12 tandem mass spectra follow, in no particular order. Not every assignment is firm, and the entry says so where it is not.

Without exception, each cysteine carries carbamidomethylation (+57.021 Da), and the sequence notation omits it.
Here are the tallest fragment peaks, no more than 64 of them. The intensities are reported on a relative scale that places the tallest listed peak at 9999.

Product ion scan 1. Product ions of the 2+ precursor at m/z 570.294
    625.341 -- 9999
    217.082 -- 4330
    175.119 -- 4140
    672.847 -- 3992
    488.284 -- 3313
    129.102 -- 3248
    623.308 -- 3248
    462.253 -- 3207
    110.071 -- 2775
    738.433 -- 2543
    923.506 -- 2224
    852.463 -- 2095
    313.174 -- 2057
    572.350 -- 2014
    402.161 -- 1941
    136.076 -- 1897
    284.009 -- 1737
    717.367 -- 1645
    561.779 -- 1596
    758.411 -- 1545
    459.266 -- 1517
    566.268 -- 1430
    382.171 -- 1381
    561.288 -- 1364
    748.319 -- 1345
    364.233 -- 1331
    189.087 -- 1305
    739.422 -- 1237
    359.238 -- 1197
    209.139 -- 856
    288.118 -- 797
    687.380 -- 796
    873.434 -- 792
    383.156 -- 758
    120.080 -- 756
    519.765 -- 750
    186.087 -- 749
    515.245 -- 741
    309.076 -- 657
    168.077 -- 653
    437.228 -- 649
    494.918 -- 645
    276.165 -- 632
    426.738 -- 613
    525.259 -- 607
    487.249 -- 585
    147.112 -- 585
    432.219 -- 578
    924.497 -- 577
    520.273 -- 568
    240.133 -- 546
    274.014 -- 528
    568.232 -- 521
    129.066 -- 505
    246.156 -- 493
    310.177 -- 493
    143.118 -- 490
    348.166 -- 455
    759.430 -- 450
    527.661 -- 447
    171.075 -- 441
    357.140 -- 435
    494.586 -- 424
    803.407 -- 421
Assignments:
175.119	y1
246.156	y2
359.238	y3
488.284	y4
625.341	y5
313.174	y5(2+)
738.433	y6
852.463	y7
426.738	y7(2+)
923.506	y8
462.253	y8(2+)
519.765	y9(2+)
217.082	b2
288.118	b3
402.161	b4
515.245	b5
382.171	b7-18(2+)
189.087	a2
487.249	a5
561.288	precursor-18(2+)
561.779	precursor-17(2+)
186.087	int(AN)
110.071	imm(H)
Top hit: TDANIHELAR - 0.99
Modified residues: none
Intensity explained: 54%
From protein: Vacuolar protein sorting-associated protein 4A (VPS4A, Q9UN37)
Precursor neutral mass: 1138.573 Da
Stretches of unproven order: none

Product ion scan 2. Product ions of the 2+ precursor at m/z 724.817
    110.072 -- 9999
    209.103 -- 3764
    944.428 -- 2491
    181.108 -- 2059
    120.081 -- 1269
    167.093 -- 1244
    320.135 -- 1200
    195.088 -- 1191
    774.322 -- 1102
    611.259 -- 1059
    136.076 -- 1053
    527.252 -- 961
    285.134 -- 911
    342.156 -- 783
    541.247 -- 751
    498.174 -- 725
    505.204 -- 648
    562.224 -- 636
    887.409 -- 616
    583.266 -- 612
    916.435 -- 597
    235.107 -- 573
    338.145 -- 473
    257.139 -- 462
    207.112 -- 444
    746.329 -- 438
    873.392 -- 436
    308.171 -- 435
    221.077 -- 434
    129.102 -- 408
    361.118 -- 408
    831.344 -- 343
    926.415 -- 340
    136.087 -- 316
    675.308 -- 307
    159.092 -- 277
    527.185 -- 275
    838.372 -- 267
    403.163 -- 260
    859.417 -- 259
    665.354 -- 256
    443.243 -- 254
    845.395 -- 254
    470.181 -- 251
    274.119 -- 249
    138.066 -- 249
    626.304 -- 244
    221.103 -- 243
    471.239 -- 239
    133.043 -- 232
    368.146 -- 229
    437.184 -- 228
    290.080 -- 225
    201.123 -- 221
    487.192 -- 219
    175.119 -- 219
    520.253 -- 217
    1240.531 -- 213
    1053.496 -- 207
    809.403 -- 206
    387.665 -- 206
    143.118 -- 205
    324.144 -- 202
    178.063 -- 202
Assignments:
221.077	y2
368.146	y3
505.204	y4
562.224	y5
675.308	y6
838.372	y7
1240.531	y10
209.103	b2
338.145	b3
498.174	b4
611.259	b5
774.322	b6
387.665	b6(2+)
887.409	b7
944.428	b8
541.247	b9(2+)
487.192	y4-18
320.135	b3-18
926.415	b8-18
181.108	a2
470.181	a4
583.266	a5
746.329	a6
859.417	a7
916.435	a8
167.093	int(GH-28)
195.088	int(GH)
207.112	int(FS-28)
235.107	int(FS)
257.139	int(HF-28)
285.134	int(HF)
290.080	int(EC)
308.171	int(LGH)
342.156	int(GHF)
361.118	int(AEC)
403.163	int(ECI)
437.184	int(CIY)
110.072	imm(H)
120.081	imm(F)
133.043	imm(C(cam))
136.076	imm(Y)
Top hit: HAECIYLGHFSD - 0.99
Modified residues: only the fixed ones
Intensity explained: 86%
From protein: Thrombospondin-2 (THBS2, P35442)
Precursor neutral mass: 1447.619 Da
Stretches of unproven order: H1-A2, S11-D12

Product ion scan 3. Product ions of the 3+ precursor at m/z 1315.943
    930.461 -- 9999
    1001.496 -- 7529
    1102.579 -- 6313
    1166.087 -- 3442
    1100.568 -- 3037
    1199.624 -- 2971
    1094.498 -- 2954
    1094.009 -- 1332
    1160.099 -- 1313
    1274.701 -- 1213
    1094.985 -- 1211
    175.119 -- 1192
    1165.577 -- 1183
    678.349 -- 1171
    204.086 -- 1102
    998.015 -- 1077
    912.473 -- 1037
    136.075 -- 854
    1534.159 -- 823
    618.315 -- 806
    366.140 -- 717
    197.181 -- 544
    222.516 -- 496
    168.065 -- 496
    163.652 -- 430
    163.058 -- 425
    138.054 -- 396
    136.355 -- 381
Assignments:
175.119	y1
618.315	y5
930.461	y8
1001.496	y9
1100.568	y10
1199.624	y11
912.473	y17(2+)
1102.579	y21(2+)
1160.099	y22(2+)
136.075	imm(Y)
Top hit: AYGN(+0.98)CVTVCNMENLDPLGIHTGESIVVAPSQTLNDR - 0.30; alternatively AYGNCVTVCN(+0.98)MENLDPLGIHTGESIVVAPSQTLNDR - 0.25; alternatively AYGNCVTVCNMEN(+0.98)LDPLGIHTGESIVVAPSQTLNDR - 0.25; alternatively AYGNCVTVCNMENLDPLGIHTGESIVVAPSQTLNDR picked at isotope +1 - 0.05
From protein: Multifunctional protein CAD (CAD, P27708)
Precursor neutral mass: 3944.807 Da

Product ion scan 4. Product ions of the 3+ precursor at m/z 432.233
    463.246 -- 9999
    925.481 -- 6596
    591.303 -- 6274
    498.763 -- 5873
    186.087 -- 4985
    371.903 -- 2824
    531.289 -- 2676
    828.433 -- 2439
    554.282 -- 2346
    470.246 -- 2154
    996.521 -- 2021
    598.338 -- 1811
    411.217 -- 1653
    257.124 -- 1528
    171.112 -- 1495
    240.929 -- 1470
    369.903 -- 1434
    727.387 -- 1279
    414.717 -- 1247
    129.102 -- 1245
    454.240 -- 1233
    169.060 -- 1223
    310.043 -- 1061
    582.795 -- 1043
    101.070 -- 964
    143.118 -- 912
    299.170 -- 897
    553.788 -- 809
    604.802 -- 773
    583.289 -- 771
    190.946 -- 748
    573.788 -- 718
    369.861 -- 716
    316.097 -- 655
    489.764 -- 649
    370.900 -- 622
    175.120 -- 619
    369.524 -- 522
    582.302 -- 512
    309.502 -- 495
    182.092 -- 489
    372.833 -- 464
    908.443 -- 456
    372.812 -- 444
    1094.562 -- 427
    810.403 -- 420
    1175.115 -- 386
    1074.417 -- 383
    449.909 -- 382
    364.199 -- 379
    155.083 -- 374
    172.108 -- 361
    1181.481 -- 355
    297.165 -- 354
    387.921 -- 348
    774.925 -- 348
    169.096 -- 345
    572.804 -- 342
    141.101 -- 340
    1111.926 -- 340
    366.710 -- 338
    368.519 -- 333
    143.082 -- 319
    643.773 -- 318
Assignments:
175.120	y1
470.246	y4
598.338	y5
727.387	y6
364.199	y6(2+)
828.433	y7
414.717	y7(2+)
925.481	y8
463.246	y8(2+)
996.521	y9
498.763	y9(2+)
591.303	y11(2+)
171.112	b2
299.170	b3
908.443	y8-17
454.240	y8-18(2+)
489.764	y9-18(2+)
553.788	y10-18(2+)
554.282	y10-17(2+)
582.302	y11-18(2+)
582.795	y11-17(2+)
143.118	a2
141.101	int(AP-28)
169.096	int(AP)
186.087	int(GQ)
257.124	int(GQA)
101.070	imm(Q)
Top hit: IGQAPTEKGHTR - 0.99
Modified residues: none
Intensity explained: 69%
From protein: C-1-tetrahydrofolate synthase, cytoplasmic (MTHFD1, P11586)
Precursor neutral mass: 1293.677 Da
Stretches of unproven order: G9-T11

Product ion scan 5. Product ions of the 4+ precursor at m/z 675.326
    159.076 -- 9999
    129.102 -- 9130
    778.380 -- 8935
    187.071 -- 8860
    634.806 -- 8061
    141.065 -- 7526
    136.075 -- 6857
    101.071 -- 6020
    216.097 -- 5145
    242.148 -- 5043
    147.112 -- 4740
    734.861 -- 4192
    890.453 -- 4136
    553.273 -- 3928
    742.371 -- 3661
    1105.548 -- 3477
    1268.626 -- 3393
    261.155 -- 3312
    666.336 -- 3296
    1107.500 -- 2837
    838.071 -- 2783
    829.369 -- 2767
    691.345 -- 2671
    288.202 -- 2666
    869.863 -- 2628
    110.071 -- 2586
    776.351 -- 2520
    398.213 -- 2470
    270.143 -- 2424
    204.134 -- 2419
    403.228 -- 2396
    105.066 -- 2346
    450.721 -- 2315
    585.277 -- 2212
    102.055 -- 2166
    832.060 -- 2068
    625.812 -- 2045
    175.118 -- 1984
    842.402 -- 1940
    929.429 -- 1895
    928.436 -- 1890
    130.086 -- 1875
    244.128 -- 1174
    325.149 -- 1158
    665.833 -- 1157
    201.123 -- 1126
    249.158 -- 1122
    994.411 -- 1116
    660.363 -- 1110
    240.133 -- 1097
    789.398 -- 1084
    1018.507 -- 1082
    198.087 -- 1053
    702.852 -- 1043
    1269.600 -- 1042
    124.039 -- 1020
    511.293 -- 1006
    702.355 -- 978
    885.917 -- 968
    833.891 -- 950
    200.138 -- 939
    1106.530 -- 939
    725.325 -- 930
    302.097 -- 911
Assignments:
147.112	y1
204.134	y2
403.228	y4
660.363	y6
789.398	y7
890.453	y8
1018.507	y9
1105.548	y10
553.273	y10(2+)
1268.626	y11
634.806	y11(2+)
691.345	y12(2+)
734.861	y13(2+)
778.380	y14(2+)
842.402	y15(2+)
885.917	y16(2+)
838.071	y23(3+)
187.071	b2
302.097	b3
829.369	b8
928.436	b9
129.102	y1-18
130.086	y1-17
625.812	y11-18(2+)
833.891	y15-17(2+)
159.076	a2
198.087	int(SQ-18)
200.138	int(KA)
201.123	int(SI)
216.097	int(SQ)
244.128	int(KD)
101.071	imm(Q)
102.055	imm(E)
136.075	imm(Y)
Top hit: GEN(+0.98)GVQKDVSQSSIYSQTEEKAQGK - 0.95
Modified residues: deamidation on N3
Intensity explained: 64%
From protein: Semenogelin-1 (SEMG1, P04279)
Precursor neutral mass: 2697.275 Da
Stretches of unproven order: G1-E2, G4-D8, E20-K21, A22-Q23

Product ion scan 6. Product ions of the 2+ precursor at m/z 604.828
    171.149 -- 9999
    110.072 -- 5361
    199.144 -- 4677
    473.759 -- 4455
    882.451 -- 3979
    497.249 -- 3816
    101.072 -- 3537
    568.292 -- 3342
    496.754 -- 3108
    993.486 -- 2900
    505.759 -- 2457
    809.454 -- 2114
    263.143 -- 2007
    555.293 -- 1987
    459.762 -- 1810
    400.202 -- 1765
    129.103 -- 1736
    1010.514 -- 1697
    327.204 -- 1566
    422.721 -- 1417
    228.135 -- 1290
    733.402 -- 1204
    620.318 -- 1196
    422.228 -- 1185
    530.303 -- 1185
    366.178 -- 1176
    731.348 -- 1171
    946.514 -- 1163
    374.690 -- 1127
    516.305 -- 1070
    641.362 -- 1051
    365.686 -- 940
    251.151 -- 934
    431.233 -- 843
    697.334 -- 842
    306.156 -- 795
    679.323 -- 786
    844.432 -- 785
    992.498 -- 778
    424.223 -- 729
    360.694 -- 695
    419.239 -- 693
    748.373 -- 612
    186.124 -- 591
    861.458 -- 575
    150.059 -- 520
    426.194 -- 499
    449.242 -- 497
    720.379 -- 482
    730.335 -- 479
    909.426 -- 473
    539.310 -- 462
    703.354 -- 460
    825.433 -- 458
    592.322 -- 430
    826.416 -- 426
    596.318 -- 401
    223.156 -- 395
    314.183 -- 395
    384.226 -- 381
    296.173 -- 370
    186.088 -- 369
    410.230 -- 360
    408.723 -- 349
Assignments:
150.059	y1
263.143	y2
400.202	y3
568.292	y5
697.334	y6
825.433	y7
882.451	y8
1010.514	y9
505.759	y9(2+)
555.293	y10(2+)
199.144	b2
327.204	b3
384.226	b4
641.362	b6
809.454	b8
946.514	b9
473.759	b9(2+)
530.303	b10(2+)
679.323	y6-18
992.498	y9-18
993.486	y9-17
496.754	y9-18(2+)
497.249	y9-17(2+)
171.149	a2
596.318	precursor-17(2+)
186.088	int(QG)
186.124	int(GK)
223.156	int(HL-28)
228.135	int(VQ)
251.151	int(HL)
306.156	int(PAH)
314.183	int(QGK)
419.239	int(PAHL)
101.072	imm(Q)
110.072	imm(H)
Top hit: VVQGKEPAHLM - 0.99
Modified residues: none
Intensity explained: 75%
From protein: Gelsolin (GSN, P06396)
Precursor neutral mass: 1207.641 Da
Stretches of unproven order: P7-A8

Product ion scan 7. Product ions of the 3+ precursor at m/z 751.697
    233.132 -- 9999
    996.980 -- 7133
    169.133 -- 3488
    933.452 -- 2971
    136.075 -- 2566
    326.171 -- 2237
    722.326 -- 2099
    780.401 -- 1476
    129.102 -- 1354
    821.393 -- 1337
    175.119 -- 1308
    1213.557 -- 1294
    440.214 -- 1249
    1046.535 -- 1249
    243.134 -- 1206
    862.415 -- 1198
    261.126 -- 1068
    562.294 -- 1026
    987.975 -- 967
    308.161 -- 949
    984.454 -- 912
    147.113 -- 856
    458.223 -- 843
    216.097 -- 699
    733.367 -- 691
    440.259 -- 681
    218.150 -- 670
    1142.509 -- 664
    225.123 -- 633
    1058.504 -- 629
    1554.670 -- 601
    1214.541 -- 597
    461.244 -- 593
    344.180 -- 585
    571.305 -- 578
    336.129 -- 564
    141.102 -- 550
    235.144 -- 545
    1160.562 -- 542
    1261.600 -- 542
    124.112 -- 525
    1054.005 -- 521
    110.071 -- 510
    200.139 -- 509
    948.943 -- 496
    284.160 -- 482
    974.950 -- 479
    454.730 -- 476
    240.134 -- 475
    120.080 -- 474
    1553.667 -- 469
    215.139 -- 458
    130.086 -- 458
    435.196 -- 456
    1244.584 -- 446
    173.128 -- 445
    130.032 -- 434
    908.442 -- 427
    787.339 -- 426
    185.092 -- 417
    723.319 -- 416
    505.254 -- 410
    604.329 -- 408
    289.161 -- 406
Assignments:
175.119	y1
289.161	y2
461.244	y4
562.294	y5
722.326	y6
821.393	y7
984.454	y8
1213.557	y11
996.980	y18(2+)
261.126	b2
987.975	y18-18(2+)
780.401	b7-17
233.132	a2
185.092	int(PS)
216.097	int(TN)
284.160	int(PSV)
440.259	int(PSVR)
136.075	imm(Y)
Top hit: M(+15.99)LPSVRPQDAGTYVCTATNR - 0.99
Modified residues: oxidation on M1
Intensity explained: 49%
From protein: Basement membrane-specific heparan sulfate proteoglycan core protein (HSPG2, P98160)
Precursor neutral mass: 2252.069 Da
Stretches of unproven order: M1-L2, P3-D9, A10-T12, A17-T18

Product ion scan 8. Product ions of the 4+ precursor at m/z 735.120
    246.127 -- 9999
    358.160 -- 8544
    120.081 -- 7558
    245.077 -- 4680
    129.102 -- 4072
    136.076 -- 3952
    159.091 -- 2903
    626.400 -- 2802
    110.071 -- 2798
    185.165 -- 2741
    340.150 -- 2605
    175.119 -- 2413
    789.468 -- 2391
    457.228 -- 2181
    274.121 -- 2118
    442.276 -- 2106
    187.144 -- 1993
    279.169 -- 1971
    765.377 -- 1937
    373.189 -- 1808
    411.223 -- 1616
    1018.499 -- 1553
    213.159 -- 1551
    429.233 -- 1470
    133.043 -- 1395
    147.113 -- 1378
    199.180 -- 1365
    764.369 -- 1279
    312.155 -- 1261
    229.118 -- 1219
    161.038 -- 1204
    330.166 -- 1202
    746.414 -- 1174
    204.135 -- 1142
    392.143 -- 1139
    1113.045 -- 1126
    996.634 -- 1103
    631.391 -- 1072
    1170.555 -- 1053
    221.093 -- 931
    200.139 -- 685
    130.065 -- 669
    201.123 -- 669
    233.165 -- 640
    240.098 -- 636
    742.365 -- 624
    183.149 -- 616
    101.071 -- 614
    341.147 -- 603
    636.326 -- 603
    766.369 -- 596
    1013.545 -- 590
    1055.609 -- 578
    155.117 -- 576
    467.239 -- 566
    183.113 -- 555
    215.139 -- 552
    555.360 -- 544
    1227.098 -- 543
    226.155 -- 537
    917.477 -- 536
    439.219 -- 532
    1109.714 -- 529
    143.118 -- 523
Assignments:
175.119	y1
442.276	y4
555.360	y5
626.400	y6
789.468	y7
1013.545	y9
1018.499	y16(2+)
274.121	b2
373.189	b3
133.043	a1
246.127	a2
429.233	int(LIDS)
101.071	imm(Q)
110.071	imm(H)
136.076	imm(Y)
159.091	imm(W)
Top hit: CIVLIDSTPYRQWYESHYALPLGR - 0.90
Modified residues: only the fixed ones
Intensity explained: 36%
From protein: Small ribosomal subunit protein eS8 (RPS8, P62241)
Precursor neutral mass: 2936.451 Da
Stretches of unproven order: C1-I2, L4-T8, P9-E15, S16-H17, P21-G23

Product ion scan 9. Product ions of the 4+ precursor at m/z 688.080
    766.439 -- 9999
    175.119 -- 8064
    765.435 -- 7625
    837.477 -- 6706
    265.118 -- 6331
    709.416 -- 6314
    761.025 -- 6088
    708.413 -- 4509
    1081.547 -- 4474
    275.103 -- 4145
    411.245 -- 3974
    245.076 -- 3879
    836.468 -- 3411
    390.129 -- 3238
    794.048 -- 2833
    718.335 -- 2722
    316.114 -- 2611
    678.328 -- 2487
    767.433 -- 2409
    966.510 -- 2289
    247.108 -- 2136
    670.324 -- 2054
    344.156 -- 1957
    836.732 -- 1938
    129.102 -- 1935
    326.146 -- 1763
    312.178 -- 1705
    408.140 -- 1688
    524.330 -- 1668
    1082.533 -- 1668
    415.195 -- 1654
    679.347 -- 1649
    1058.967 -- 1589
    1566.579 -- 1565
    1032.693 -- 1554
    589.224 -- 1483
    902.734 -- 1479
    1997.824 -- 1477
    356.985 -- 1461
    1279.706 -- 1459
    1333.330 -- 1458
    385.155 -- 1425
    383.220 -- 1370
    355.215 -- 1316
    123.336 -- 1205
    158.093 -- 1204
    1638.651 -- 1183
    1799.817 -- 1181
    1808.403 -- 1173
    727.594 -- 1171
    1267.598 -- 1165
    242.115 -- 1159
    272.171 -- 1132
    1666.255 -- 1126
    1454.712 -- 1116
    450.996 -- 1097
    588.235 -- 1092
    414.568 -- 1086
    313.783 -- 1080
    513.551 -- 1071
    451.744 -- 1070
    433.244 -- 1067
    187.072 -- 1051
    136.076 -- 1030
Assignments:
175.119	y1
312.178	y2
411.245	y3
524.330	y4
708.413	y6
765.435	y7
383.220	y7(2+)
836.468	y8
158.093	y1-17
242.115	int(GPS)
316.114	int(DEA)
390.129	int(EYD-18)
408.140	int(EYD)
136.076	imm(Y)
Top hit: (+43.01)-STFQQMWISKPEYDEAGPSIVHR - 0.90
Modified residues: carbamylation on the N-terminus
Intensity explained: 28%
From protein: Actin, gamma-enteric smooth muscle (ACTG2, P63267)
Precursor neutral mass: 2748.291 Da
Stretches of unproven order: S1-E15, P18-S19

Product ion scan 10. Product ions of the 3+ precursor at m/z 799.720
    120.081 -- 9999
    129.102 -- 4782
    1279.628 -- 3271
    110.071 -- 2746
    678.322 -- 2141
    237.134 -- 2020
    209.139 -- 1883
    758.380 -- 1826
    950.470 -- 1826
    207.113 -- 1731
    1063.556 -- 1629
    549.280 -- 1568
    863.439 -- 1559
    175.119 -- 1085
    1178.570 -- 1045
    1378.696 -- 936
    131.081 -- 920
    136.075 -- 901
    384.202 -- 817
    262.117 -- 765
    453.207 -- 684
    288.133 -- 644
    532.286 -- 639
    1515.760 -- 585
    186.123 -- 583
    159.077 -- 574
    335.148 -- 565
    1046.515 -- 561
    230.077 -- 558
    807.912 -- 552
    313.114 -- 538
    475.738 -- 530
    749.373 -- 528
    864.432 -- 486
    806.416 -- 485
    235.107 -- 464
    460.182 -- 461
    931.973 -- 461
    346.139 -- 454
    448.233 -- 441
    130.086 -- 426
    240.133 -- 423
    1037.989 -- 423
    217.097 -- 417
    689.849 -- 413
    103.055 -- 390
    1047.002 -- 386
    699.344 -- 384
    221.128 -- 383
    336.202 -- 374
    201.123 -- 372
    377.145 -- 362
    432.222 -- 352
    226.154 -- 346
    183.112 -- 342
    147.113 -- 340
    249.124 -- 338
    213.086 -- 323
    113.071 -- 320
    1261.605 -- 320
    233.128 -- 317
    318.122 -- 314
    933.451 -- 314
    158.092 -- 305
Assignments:
175.119	y1
335.148	y2
448.233	y3
549.280	y4
678.322	y5
806.416	y6
863.439	y7
432.222	y7(2+)
950.470	y8
475.738	y8(2+)
1063.556	y9
532.286	y9(2+)
1178.570	y10
1279.628	y11
1378.696	y12
689.849	y12(2+)
1515.760	y13
758.380	y13(2+)
807.912	y14(2+)
931.973	y16(2+)
1046.515	y18(2+)
159.077	b2
158.092	y1-17
318.122	y2-17
933.451	y8-17
1261.605	y11-18
749.373	y13-18(2+)
1037.989	y18-17(2+)
288.133	b3-18
131.081	a2
183.112	int(VT-18)
186.123	int(GK)
201.123	int(VT)
207.113	int(SF-28)
209.139	int(VH-28)
217.097	int(SF-18)
221.128	int(TF-28)
230.077	int(ND)
235.107	int(SF)
237.134	int(VH)
249.124	int(TF)
262.117	int(FN)
336.202	int(VHV)
377.145	int(FND)
384.202	int(FVH)
453.207	int(HVTD)
110.071	imm(H)
120.081	imm(F)
Top hit: ASFNDTFVHVTDLSGKETICR - 0.99
Modified residues: only the fixed ones
Intensity explained: 82%
From protein: Small ribosomal subunit protein uS11 (RPS14, P62263)
Precursor neutral mass: 2396.138 Da
Stretches of unproven order: A1-S2, N4-D5, T6-F7

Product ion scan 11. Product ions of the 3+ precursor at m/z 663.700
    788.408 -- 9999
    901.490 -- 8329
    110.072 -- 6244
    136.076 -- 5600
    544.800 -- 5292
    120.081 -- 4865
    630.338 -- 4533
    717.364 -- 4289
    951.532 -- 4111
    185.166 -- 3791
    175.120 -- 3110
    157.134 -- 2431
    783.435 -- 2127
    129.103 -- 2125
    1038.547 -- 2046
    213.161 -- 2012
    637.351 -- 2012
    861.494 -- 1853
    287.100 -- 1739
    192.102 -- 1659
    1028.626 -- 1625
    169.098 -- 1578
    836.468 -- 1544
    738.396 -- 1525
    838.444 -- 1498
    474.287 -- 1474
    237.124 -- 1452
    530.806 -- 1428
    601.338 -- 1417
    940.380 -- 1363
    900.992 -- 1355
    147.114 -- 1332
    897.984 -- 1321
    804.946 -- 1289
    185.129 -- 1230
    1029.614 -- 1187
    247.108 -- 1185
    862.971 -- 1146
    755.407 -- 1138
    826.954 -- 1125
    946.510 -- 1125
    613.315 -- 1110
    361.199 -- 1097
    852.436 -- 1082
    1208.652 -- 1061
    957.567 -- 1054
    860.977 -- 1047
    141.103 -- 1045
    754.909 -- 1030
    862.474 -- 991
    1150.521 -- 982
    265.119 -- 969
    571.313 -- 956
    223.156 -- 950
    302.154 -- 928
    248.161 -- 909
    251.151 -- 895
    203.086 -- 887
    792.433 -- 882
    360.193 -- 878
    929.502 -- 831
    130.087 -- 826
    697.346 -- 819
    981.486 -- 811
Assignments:
175.120	y1
630.338	y5
717.364	y6
788.408	y7
901.490	y8
1038.547	y9
1208.652	y11
783.435	y14(2+)
826.954	y15(2+)
862.474	y16(2+)
897.984	y17(2+)
946.510	y18(2+)
838.444	b9
951.532	b10
544.800	b11(2+)
601.338	b12(2+)
613.315	y5-17
141.103	int(PA-28)
157.134	int(IA-28)
169.098	int(PA)
185.129	int(IA)
223.156	int(LH-28)
251.151	int(LH)
110.072	imm(H)
120.081	imm(F)
862.971	y16(2+)+i
Top hit: PPAASPFLGLHIASPPNFR - 0.99
Modified residues: none
Intensity explained: 57%
From protein: C-Jun-amino-terminal kinase-interacting protein 1 (MAPK8IP1, Q9UQF2)
Precursor neutral mass: 1988.078 Da
Stretches of unproven order: P6-L8, P15-F18

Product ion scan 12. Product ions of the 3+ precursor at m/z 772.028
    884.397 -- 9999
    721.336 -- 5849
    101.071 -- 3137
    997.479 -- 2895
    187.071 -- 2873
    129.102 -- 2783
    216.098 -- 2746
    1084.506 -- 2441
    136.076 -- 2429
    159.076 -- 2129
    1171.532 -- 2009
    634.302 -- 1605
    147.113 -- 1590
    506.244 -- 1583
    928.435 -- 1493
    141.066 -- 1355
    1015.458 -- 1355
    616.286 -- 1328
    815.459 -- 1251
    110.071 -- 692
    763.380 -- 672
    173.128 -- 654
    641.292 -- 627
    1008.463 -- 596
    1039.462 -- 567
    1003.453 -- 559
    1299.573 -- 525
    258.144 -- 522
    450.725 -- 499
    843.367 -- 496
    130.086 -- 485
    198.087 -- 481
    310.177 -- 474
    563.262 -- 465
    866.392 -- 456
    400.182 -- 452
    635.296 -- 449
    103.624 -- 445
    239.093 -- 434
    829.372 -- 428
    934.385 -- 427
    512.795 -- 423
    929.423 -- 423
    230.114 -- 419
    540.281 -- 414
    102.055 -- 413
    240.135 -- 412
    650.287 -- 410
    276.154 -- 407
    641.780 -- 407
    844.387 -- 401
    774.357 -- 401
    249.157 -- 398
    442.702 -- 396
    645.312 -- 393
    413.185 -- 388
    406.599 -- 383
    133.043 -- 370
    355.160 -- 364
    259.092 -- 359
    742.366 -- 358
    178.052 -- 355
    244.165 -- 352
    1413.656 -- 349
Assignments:
147.113	y1
276.154	y2
506.244	y4
634.302	y5
721.336	y6
884.397	y7
442.702	y7(2+)
997.479	y8
1084.506	y9
1171.532	y10
187.071	b2
829.372	b8
928.435	b9
1015.458	b10
129.102	y1-18
130.086	y1-17
258.144	y2-18
616.286	y5-18
866.392	y7-18
641.292	y11-18(2+)
563.262	b11-18(2+)
1299.573	b13-18
650.287	b13-18(2+)
1413.656	b14-17
159.076	a2
198.087	int(SQ-18)
216.098	int(SQ)
230.114	int(QT)
259.092	int(EE)
400.182	int(N(+0.98)GVQ)
101.071	imm(Q)
102.055	imm(E)
136.076	imm(Y)
Top hit: GEN(+0.98)GVQKDVSQSSIYSQTEEK - 0.75; alternatively GENGVQ(+0.98)KDVSQSSIYSQTEEK - 0.20
From protein: Semenogelin-1 (SEMG1, P04279)
Precursor neutral mass: 2313.062 Da

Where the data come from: Species: Homo sapiens. The spectra were recorded with HCD fragmentation.